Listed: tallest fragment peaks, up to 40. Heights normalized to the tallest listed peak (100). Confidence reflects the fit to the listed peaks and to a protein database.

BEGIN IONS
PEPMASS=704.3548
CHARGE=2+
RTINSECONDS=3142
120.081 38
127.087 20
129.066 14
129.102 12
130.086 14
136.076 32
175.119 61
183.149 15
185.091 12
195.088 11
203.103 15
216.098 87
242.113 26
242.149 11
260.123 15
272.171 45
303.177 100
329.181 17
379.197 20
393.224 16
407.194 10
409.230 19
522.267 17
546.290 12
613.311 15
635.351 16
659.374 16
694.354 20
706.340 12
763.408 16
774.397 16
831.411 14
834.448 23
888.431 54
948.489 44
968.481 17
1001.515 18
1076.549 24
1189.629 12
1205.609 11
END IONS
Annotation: y_1 (175.12) | y_2 (303.18) | y_5 (694.35) | y_6 (831.41) | y_7 (888.43) | y_8 (1001.52) | y_10 (1205.61) | b_2 (203.10) | b_3 (260.12) | b_4 (407.19) | b_2-H2O (185.09) | b_3-H2O (242.11) | a_4 (379.20) | int. GH (195.09) | immonium F (120.08) | immonium Y (136.08)
Putative IDs:
* TTGFIGHYLDQR	99%
Molecular formula: C63H94N18O19
Monoisotopic mass: 1406.6943 Da
Precursor error: +0.6 ppm
Share of listed intensity explained: 47%
Bonds covered: 8 of 11
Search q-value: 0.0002
From protein: ATP-citrate synthase (PTSG_09520, F2UL87)
Position in protein: 1047-1058
Species: Salpingoeca rosetta
Order not shown by the fragments: Y8-D10
Apparently also in the isolation window: TNLQNAQIEFAR [z=2] - b_2 (216.10) | b_3 (329.18) | y_3 (393.22) | y_4 (522.27) | y_5 (635.35) | y_6 (763.41) | y_7 (834.45) | y_8 (948.49) | y_9 (1076.55) | y_10 (1189.63)

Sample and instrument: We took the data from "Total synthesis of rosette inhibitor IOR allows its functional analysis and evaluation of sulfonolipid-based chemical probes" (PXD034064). Proteins were digested with trypsin.